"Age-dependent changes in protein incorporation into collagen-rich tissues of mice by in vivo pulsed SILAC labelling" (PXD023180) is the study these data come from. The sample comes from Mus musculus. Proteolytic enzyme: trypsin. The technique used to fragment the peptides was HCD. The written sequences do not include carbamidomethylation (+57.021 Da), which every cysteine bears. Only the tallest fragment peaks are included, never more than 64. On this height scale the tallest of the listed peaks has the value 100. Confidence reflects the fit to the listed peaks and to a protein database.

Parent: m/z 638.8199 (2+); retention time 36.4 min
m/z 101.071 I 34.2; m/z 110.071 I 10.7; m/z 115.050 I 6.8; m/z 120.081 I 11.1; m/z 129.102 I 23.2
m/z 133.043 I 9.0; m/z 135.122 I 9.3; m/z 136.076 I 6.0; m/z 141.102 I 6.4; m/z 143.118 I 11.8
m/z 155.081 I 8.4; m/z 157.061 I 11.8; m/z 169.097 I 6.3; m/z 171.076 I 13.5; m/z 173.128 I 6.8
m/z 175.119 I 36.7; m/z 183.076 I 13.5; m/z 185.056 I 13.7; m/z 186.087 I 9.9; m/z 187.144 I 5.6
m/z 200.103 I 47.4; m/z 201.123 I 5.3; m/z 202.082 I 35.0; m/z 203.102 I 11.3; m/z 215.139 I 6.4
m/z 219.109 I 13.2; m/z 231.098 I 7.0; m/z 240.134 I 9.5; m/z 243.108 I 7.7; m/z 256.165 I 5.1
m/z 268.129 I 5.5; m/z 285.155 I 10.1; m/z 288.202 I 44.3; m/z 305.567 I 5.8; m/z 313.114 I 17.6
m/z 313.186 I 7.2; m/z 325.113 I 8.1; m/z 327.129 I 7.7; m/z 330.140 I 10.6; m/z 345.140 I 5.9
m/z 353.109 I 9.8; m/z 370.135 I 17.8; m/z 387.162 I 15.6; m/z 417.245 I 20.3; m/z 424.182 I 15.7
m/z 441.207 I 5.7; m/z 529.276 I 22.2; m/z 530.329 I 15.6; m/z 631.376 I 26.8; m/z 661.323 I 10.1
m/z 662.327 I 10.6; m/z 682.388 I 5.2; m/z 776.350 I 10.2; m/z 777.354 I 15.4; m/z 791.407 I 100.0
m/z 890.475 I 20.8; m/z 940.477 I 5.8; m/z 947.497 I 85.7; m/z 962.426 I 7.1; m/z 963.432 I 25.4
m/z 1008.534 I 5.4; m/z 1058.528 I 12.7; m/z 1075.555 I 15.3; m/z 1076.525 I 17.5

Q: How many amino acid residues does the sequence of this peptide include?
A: 11 residues long.

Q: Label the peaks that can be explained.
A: 175.119 y1, 288.202 y2, 417.245 y3, 530.329 y4, 631.376 y5, 791.407 y6, 890.475 y7, 947.497 y8, 1075.555 y9, 202.082 b2, 330.140 b3, 387.162 b4, 1058.528 y9-NH3, 529.276 y9-H2O++, 185.056 b2-NH3, 313.114 b3-NH3, 370.135 b4-NH3, 186.087 QG internal, 187.144 TL-CO internal, 215.139 TL internal, 243.108 NQ internal, 285.155 QGV internal, 101.071 imm. Q, 133.043 imm. C(cam)

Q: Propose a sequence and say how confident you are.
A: SNQGVCTLEIR 99%

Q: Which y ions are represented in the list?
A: y1, y2, y3, y4, y5, y6, y7, y8 and y9.